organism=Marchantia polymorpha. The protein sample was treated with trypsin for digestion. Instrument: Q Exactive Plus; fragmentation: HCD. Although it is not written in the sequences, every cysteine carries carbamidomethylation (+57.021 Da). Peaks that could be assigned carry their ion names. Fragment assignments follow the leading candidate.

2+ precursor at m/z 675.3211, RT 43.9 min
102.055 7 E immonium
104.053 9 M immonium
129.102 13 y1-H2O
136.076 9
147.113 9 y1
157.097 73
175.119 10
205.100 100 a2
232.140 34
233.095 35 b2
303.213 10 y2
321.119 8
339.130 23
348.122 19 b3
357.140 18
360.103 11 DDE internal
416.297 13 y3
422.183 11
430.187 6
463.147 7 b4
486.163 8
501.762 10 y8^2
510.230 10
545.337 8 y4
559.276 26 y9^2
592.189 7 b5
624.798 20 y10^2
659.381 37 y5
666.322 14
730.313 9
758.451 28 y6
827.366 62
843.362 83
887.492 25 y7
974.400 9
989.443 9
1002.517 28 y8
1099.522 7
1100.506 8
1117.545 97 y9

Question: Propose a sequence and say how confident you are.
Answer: TMDDEVNELRK, probability 0.99